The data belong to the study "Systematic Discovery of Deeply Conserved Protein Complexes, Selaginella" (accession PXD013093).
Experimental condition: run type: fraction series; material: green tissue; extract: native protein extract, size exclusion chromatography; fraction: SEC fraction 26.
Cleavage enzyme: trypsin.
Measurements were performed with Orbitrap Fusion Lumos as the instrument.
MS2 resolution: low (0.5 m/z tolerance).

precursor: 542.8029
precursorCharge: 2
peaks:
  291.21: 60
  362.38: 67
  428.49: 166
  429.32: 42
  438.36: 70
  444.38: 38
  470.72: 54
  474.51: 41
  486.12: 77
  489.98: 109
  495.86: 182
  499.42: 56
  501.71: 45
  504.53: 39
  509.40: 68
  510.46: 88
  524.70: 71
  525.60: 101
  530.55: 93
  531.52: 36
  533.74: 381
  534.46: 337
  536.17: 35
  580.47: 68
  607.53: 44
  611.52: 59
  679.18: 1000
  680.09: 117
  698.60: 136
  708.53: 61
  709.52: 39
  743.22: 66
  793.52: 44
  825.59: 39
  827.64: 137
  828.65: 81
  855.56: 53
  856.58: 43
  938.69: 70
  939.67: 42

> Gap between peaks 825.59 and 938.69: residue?
The residue matching the gap of 113.10 is leucine or isoleucine (L/I), residue mass 113.08.

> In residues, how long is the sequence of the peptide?
Residue count: 10.

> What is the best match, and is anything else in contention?
SGIESHTLLK
Confidence: confident

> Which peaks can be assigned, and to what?
533.74 (precursor-H2O^2+); 827.64 (y7); 698.60 (y6); 828.65 (y7 isotope); 938.69 (b9); 499.42 (y9^2+); 939.67 (b9 isotope); 474.51 (y4); 825.59 (b8)